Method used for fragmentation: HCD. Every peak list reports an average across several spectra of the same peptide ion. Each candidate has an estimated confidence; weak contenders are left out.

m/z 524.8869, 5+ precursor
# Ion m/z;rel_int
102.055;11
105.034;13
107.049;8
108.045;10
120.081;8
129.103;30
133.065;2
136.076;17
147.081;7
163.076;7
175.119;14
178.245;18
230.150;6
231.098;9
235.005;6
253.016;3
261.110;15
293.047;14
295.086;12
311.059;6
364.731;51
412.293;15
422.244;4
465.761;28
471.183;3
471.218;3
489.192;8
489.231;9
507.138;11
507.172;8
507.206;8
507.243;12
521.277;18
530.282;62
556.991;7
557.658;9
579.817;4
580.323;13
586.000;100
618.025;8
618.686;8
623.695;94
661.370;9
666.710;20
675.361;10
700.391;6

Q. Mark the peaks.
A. 175.119 [y1], 364.731 [y6++], 422.244 [y7++], 465.761 [y8++], 530.282 [y9++], 579.817 [y10++], 700.391 [y12++], 556.991 [y14+++], 586.000 [y15+++], 623.695 [y16+++], 666.710 [y17+++], 230.150 [b2], 675.361 [b11++], 231.098 [int(ET)], 102.055 [Imm-E], 136.076 [Imm-Y]

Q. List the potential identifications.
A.
  TKYETELSLRQLVESDINGLRR, 0.99